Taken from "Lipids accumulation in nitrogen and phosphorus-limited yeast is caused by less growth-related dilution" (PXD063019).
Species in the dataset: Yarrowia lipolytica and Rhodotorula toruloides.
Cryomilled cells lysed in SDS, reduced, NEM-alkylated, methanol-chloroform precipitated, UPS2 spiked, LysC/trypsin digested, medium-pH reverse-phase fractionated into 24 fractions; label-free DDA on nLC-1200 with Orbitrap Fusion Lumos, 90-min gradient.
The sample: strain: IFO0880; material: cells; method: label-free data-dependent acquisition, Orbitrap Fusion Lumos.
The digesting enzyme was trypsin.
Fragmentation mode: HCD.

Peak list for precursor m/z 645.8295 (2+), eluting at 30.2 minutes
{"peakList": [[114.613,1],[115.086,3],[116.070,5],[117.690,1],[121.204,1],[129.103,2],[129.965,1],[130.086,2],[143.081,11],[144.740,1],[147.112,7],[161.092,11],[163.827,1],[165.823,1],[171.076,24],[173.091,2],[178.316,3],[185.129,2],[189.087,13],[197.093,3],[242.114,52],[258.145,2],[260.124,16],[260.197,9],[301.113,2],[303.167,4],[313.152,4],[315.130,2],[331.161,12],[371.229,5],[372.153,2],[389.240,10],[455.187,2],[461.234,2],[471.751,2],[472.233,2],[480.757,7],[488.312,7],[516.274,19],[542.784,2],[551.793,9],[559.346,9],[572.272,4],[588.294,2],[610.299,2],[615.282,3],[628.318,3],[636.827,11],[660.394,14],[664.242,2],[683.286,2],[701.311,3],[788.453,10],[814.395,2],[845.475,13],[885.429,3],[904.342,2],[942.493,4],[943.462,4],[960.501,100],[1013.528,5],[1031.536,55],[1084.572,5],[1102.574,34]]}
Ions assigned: y1 +K 147.11, y2 +I 260.20, y3 +E 389.24, y4 +V 488.31, y5 +A 559.35, y6 +T 660.39, y7 +Q 788.45, y8 +G 845.48, y9 +D 960.50, y9(2+) 480.76, y10 +A 1031.54, y10(2+) 516.27, y11 +A 1102.57, y11(2+) 551.79, b2 +ST 189.09, b3 +A 260.12, b4 +A 331.16, y1-18 129.10, y1-17 130.09, y3-18 371.23, y9-18 942.49, y9-18(2+) 471.75, y10-18 1013.53, y11-18 1084.57, y11-18(2+) 542.78, b2-18 171.08, b3-18 242.11, b4-18 313.15, a2 161.09, a4 303.17, precursor-18(2+) 636.83, int AA-28 115.09, int AA 143.08, int TA 173.09, int DGQ 301.11, int AADG 315.13, int ADGQ 372.15
Candidate: STAADGQTAVEIK (0.99)
Calculated mass: 1289.6463 Da
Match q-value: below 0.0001
Observed mass: 1289.644 Da